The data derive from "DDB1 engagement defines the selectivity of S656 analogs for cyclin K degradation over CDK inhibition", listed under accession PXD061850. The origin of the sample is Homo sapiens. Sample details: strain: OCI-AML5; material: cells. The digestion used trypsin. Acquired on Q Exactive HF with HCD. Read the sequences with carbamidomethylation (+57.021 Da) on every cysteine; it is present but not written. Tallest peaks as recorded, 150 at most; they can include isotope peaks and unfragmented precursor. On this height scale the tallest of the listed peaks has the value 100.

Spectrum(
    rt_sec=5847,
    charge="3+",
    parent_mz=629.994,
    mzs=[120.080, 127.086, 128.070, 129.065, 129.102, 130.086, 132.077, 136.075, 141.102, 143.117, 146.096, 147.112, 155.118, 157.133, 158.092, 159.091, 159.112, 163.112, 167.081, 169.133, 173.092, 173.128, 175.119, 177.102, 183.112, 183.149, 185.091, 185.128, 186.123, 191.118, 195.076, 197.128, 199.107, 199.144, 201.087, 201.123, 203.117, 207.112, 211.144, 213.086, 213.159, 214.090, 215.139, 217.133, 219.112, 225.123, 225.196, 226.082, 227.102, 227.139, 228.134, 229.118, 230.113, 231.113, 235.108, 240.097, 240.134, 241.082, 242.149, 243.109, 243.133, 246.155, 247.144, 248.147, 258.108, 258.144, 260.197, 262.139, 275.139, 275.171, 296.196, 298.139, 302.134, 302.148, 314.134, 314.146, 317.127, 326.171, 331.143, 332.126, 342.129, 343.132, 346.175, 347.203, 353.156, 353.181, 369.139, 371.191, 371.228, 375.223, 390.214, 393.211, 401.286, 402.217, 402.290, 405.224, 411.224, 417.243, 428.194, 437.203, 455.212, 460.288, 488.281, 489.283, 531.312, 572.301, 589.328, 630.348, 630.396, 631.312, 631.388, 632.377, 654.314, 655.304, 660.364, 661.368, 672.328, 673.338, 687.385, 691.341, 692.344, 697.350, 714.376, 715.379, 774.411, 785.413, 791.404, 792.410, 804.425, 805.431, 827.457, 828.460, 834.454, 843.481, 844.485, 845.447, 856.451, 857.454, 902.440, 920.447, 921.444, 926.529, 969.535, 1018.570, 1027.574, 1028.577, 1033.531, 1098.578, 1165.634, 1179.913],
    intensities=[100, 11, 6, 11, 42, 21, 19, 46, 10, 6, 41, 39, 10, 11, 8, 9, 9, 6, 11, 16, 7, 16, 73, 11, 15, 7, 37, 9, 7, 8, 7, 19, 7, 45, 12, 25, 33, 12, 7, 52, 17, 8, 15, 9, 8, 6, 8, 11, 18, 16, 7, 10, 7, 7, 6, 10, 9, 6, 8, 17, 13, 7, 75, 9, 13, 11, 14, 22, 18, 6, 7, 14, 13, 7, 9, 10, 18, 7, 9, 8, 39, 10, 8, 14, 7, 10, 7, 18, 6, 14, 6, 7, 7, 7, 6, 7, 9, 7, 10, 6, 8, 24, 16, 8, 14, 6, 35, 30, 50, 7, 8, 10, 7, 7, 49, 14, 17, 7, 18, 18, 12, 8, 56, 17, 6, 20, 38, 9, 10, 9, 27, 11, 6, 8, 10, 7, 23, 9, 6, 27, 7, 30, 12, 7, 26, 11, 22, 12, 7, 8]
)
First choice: (+26.02)-TFAYTNHTVLPEALER, 0.90
Modified residues: an acetaldehyde adduct on the N-terminus
Theoretical neutral mass: 1886.9527 Da
Intensity explained: 25%
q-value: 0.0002
Species: Homo sapiens
Marked peaks: 120.080: Imm-F, 247.144: a2, 175.119: y1, 714.376: y6, 136.075: Imm-Y, 926.529: y8, 827.457: y7, 1027.574: y9, 275.139: b2, 715.379: y6 isotope, 488.281: y4, 298.139: internal PEA, 1028.577: y9 isotope, 828.460: y7 isotope, 248.147: a2 isotope, 411.224: internal LPEA, 489.283: y4 isotope, 158.092: y1-NH3, 346.175: b3, 697.350: y6-NH3, 417.243: y3, 353.156: internal TNH, 405.224: y7-H2O²⁺, 128.070: b1